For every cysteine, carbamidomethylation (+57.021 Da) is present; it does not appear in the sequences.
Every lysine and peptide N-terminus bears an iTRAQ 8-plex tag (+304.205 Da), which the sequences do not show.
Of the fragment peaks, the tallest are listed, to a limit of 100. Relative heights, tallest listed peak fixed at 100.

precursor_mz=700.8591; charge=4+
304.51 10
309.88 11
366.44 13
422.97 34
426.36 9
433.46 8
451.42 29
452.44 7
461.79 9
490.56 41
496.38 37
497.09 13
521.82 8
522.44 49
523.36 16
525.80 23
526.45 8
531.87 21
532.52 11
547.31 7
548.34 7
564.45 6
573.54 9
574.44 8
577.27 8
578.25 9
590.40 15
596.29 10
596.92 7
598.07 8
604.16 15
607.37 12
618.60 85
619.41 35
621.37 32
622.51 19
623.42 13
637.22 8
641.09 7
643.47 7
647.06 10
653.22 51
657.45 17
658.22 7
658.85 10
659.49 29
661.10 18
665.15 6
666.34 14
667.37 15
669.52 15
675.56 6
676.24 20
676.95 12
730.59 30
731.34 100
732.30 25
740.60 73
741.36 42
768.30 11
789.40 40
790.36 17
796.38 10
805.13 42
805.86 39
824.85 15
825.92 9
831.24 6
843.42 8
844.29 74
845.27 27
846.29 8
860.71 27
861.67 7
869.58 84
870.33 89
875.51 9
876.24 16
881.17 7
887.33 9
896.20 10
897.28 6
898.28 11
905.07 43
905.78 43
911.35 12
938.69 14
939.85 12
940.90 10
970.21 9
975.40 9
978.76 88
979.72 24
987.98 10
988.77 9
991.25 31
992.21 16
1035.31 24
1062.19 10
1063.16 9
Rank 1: QNALLFAEEEDGEAGAEDKR
Estimated probability: 99%
Formula: C105[13C]14H190N32[15N]2O43
Precursor mass error: -2.3 ppm
Matched intensity: 33%
Bond coverage: 11 of 19
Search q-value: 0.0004
Protein: Neurosecretory protein VGF (Vgf, P20156)
Position in protein: 403-422
Measured neutral mass: 2799.407 Da
Interpreted peaks: [(547.31, "b2"), (607.37, "y2"), (653.22, "y15^3"), (676.24, "y10^2"), (731.34, "b4"), (732.30, "b4 13C"), (740.60, "y11^2"), (805.13, "y12^2"), (844.29, "b5"), (845.27, "b5 13C"), (870.33, "y13^2"), (905.78, "y14^2"), (911.35, "b14^2"), (975.40, "b16^2"), (978.76, "y15^2"), (1035.31, "y16^2")]

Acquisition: The sample originates from Rattus rattus. The sample: material: INS-1E insulinoma cells; strain: INS-1E. Proteins were digested with trypsin. Instrument: LTQ Orbitrap Velos; fragmentation: CID. Fragment masses are of low resolution, good to about 0.5 m/z.